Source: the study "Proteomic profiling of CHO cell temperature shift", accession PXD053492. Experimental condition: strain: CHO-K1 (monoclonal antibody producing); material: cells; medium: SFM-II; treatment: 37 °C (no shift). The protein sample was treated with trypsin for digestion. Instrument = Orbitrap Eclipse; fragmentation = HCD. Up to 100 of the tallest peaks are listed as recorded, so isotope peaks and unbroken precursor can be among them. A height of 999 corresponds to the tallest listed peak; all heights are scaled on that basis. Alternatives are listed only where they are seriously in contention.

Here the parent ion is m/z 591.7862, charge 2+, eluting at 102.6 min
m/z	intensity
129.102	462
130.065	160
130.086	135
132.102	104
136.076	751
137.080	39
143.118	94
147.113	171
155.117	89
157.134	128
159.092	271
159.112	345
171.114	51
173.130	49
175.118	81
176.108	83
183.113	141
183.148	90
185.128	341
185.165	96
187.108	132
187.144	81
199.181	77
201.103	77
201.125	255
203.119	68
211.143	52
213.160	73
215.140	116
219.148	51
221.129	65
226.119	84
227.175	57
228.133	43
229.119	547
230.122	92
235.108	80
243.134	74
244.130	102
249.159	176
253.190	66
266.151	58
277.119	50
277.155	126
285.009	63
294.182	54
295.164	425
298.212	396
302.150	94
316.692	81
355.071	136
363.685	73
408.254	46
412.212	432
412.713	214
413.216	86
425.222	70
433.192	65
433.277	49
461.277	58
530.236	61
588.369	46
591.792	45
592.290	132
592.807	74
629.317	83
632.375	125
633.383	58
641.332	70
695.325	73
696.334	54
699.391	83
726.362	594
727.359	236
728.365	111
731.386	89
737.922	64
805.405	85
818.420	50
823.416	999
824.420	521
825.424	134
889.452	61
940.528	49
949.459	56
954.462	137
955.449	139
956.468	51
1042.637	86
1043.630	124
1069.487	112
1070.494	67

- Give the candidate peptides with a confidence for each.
    LDMPPGFMFK (0.99)

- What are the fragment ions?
  147.113  y1+ +K
294.182  y2+ +F
425.222  y3+ +M
629.317  y5+ +GF
726.362  y6+ +P
363.685  y6++
823.416  y7+ +P
412.212  y7++
954.462  y8+ +M
1069.487  y9+ +D
229.119  b2+ +LD
129.102  y1-H2O+
130.086  y1-NH3+
277.155  y2-NH3+
201.125  a2+
591.792  prec++
302.150  internal PGF
433.192  internal PGFM
230.122  b2+ isotope
412.713  y7++ isotope
413.216  y7++ 2nd isotope
727.359  y6+ isotope
728.365  y6+ 2nd isotope
824.420  y7+ isotope
825.424  y7+ 2nd isotope
1070.494  y9+ isotope

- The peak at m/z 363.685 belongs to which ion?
  mz=363.685; ion=y6++; description=the last 6 residues (PGFMFK), charge 2+

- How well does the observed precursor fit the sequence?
  A theoretical m/z of 591.7879 puts the error at -2.9 ppm.

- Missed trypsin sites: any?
  No missed cleavages.